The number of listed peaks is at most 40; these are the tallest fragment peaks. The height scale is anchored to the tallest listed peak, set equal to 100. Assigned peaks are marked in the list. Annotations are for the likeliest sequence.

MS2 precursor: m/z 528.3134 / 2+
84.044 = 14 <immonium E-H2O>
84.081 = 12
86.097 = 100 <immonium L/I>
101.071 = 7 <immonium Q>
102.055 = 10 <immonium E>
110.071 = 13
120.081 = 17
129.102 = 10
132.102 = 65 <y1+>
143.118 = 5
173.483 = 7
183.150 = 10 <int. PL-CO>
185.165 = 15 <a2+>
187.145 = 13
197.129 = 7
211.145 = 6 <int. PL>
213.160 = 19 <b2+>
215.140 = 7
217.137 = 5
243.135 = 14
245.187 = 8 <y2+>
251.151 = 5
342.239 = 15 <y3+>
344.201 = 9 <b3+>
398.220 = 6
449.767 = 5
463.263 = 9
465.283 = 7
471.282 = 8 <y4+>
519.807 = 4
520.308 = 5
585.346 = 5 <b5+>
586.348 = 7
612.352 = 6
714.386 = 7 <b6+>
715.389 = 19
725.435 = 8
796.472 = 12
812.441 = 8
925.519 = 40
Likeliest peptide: VLMLQEPLL
Conf.: 0.99
Modifications: none; Formula: C49H86N10O13S; Monoisotopic mass: 1054.6097 Da; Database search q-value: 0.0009; Protein: Dolichyl-diphosphooligosaccharide--protein glycosyltransferase subunit 1 (RPN1, P04843); Organism: Homo sapiens; Precursor neutral mass: 1054.612 Da; Order taken from the database: V1-L2, L4-Q5
Probable second peptide in the scan: TLLHFLAEL [z=2] - b2+ 215.140, b4+ 465.283, b5+ 612.352, b6+ 725.435, b7+ 796.472, b8+ 925.519

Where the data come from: Organism: Homo sapiens. HLA-I complexes from SK-N-MC/HLA-A*02:01 cells were immunoprecipitated (bb7.2 then w6/32) and acid-eluted. Peptides were fractionated on monolithic C18 RP-HPLC into pools, then analysed label-free on an Orbitrap Fusion. The sample: run type: fraction series; strain: SK-N-MC expressing HLA-A*02:01; material: cells; health: Ewing sarcoma; treatment: interferon gamma; dose: 100 IU/mL; time: 24 h; extract: HLA class I peptides (bb7.2 immunoprecipitation); fraction: 5. Protease digestion: not performed. The mass spectrometer used was Orbitrap Fusion, with HCD as the fragmentation method.